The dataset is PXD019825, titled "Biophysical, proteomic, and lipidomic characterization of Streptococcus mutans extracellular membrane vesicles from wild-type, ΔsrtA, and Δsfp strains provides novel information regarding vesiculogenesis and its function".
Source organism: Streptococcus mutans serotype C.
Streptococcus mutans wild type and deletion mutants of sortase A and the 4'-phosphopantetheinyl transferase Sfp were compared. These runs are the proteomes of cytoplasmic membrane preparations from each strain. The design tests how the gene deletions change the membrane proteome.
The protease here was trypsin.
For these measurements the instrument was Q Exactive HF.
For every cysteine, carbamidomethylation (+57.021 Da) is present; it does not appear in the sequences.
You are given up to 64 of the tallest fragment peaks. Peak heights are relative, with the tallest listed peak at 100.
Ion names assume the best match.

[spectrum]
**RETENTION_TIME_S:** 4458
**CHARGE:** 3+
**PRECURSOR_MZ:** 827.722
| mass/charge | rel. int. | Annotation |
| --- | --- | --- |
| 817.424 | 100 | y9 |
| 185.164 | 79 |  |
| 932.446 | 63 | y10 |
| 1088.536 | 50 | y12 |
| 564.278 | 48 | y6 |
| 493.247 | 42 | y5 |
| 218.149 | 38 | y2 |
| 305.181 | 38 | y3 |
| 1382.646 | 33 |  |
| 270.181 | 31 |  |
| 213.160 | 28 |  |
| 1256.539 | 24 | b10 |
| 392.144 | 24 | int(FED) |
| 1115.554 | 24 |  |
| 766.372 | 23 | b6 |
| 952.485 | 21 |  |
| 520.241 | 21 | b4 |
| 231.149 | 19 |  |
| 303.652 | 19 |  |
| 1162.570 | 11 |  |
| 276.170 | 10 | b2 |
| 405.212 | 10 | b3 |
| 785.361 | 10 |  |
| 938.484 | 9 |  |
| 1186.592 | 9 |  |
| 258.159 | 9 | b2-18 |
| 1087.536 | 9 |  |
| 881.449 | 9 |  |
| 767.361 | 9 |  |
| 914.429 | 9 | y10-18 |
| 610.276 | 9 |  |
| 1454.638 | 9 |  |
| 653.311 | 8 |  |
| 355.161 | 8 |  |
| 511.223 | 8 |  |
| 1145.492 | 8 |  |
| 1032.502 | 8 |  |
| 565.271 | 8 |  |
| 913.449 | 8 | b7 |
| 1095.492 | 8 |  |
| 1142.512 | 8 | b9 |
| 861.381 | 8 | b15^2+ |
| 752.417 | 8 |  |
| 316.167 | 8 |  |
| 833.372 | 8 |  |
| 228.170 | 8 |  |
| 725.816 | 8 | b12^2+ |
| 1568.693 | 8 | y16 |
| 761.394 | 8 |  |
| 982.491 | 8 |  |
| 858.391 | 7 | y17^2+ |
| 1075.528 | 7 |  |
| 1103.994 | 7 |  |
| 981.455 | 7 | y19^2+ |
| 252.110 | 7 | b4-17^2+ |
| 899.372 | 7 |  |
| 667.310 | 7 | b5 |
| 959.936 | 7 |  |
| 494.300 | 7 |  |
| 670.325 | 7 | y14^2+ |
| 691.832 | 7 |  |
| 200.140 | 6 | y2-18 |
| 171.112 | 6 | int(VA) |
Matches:
- KFEDFVFNDNHGVN[Deamidated]GPVAGMSAK	very high
Formula: C110H161N29O35S; Calculated mass: 2480.1431 Da; Explained intensity: 55%; Residues whose order the peaks leave open: K1-F2, N8-D9, P16-V17, G19-M20, A22-K23